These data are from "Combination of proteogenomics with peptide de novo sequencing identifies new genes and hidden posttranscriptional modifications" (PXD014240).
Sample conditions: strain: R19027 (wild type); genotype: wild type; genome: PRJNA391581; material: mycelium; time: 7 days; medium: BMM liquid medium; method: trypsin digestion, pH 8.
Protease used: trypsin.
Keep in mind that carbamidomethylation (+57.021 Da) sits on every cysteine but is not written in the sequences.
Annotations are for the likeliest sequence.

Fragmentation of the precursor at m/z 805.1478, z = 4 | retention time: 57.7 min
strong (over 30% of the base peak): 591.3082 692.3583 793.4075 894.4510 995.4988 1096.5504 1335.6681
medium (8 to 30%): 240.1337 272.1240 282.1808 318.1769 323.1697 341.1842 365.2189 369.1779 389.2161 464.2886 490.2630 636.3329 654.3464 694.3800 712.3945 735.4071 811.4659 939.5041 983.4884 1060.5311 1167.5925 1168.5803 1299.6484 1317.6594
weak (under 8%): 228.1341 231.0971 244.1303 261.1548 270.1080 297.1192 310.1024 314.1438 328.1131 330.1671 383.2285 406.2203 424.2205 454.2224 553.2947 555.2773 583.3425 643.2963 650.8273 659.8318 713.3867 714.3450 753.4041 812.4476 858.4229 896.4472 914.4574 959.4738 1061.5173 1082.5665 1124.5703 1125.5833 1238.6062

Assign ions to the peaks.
[(261.1548, "y3 +GGK"), (318.1769, "y4 +G"), (389.2161, "y5 +A"), (490.2630, "y6 +T"), (591.3082, "y7 +T"), (692.3583, "y8 +T"), (793.4075, "y9 +T"), (894.4510, "y10 +T"), (995.4988, "y11 +T"), (1096.5504, "y12 +T"), (1167.5925, "y13 +A"), (1238.6062, "y14 +A"), (1335.6681, "y15 +P"), (272.1240, "b3 +GDV"), (369.1779, "b4 +P"), (553.2947, "b6 +IA"), (654.3464, "b7 +T"), (753.4041, "b8 +V"), (983.4884, "b10 +TE"), (1082.5665, "b11 +V"), (1317.6594, "y15-18"), (659.8318, "y15-17^2"), (636.3329, "b7-18"), (735.4071, "b8-18"), (244.1303, "a3"), (341.1842, "a4"), (228.1341, "VQ internal"), (231.0971, "TE internal"), (240.1337, "APA internal"), (282.1808, "PIA internal"), (314.1438, "QGQ internal"), (330.1671, "VTE internal"), (383.2285, "PIAT internal"), (583.3425, "PIATVT internal")]

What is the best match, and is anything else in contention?
GDVPIATVTEVQGQAEESAPAATTTTTTTAGGGK - high

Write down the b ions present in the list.
b3, b4, b6, b7, b8, b10 and b11.

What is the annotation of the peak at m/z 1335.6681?
The peak at m/z 1335.6681 is the ion y15, which here means the last 15 residues (PAATTTTTTTAGGGK), charge 1+.

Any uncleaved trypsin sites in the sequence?
Zero missed sites.

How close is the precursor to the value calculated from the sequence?
Expected m/z 805.1481; deviation -0.4 ppm.